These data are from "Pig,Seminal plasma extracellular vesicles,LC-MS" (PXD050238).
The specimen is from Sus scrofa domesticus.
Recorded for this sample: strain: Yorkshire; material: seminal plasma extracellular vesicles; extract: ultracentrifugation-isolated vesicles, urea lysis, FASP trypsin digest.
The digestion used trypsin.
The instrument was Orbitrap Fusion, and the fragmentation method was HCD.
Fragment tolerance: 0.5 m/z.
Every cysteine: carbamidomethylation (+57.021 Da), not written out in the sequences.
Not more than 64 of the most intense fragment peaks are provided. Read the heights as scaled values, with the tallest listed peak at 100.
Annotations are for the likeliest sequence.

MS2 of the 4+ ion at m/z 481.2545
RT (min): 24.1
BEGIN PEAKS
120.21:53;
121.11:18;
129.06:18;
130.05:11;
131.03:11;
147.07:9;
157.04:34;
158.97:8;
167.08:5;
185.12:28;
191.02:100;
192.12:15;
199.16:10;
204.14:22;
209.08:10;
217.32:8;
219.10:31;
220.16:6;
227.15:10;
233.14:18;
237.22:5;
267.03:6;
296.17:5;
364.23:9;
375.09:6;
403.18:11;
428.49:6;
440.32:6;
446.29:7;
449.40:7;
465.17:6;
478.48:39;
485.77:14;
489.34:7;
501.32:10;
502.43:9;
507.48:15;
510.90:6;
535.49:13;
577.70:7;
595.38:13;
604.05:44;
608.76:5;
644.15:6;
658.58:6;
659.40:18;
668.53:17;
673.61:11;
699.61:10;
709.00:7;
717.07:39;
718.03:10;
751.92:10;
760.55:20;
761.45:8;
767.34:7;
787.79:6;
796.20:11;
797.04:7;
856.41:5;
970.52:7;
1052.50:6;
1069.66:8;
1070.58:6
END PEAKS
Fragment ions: 120.21 = F immonium | 129.06 = y1-H2O | 147.07 = y1 | 191.02 = a2 | 204.14 = y2 | 219.10 = b2 | 375.09 = y4 | 403.18 = b4 | 428.49 = y8++ | 478.48 = y13+++ | 485.77 = y9++ | 489.34 = y5 | 507.48 = y14+++ | 535.49 = y10++ | 604.05 = y11++ | 659.40 = y12-H2O++ | 668.53 = y12++ | 699.61 = y7 | 717.07 = y13++ | 760.55 = y14++ | 796.20 = y15++ | 970.52 = y9 | 1052.50 = y10-NH3 | 1069.66 = y10 | 1070.58 = y10 isotope
Best match: AFLASPEHVN(+0.98)RPINGNGK
P(correct): 0.60
Alternatives: AFLASPEHVNRPIN(+0.98)GNGK (confidence 0.30); AFLASPEHVNRPINGN(+0.98)GK (confidence 0.05)
The peaks do not settle the modification site.
Precursor neutral mass: 1920.989 Da